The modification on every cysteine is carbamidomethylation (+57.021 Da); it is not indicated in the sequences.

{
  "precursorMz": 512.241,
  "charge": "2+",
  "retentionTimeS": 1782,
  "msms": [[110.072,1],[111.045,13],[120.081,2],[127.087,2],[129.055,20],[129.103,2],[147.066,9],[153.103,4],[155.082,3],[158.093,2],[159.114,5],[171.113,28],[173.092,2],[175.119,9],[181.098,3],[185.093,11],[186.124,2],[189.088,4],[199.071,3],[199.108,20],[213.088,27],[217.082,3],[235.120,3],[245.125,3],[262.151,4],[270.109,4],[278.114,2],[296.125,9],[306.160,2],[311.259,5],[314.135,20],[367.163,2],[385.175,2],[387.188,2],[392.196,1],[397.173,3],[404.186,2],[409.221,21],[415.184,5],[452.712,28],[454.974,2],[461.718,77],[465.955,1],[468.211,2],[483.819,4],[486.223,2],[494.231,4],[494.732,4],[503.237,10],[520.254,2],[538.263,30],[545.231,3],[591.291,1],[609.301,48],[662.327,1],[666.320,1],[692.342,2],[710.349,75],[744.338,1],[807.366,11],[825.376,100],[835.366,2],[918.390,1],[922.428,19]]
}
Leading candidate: TPDTAEFSR
Estimated confidence: very high
Elemental formula: C43H66N12O17
Calculated mass: 1022.4669 Da
Backbone bonds with an ion: 8 of 8
Protein match: Neuroendocrine protein 7B2 (SCG5, P05408)
Location: 134-142
Organism: Homo sapiens
Measured neutral mass: 1022.467 Da
Assigned peaks: 175.119 (y1) | 262.151 (y2) | 409.221 (y3) | 538.263 (y4) | 609.301 (y5) | 710.349 (y6) | 825.376 (y7) | 922.428 (y8) | 461.718 (y8(2+)) | 199.108 (b2) | 314.135 (b3) | 415.184 (b4) | 486.223 (b5) | 158.093 (y1-17) | 245.125 (y2-17) | 392.196 (y3-17) | 520.254 (y4-18) | 591.291 (y5-18) | 692.342 (y6-18) | 807.366 (y7-18) | 404.186 (y7-18(2+)) | 452.712 (y8-18(2+)) | 181.098 (b2-18) | 296.125 (b3-18) | 397.173 (b4-18) | 468.211 (b5-18) | 171.113 (a2) | 387.188 (a4) | 503.237 (p-18(2+)) | 155.082 (int(TA-18)) | 173.092 (int(TA)) | 185.093 (int(PD-28)) | 189.088 (int(DT-28)) | 199.071 (int(DT-18)) | 213.088 (int(PD)) | 217.082 (int(DT)) | 385.175 (int(PDTA)) | 120.081 (immonium F)

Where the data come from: The sample analysed here came from Homo sapiens. Which fragmentation method? HCD.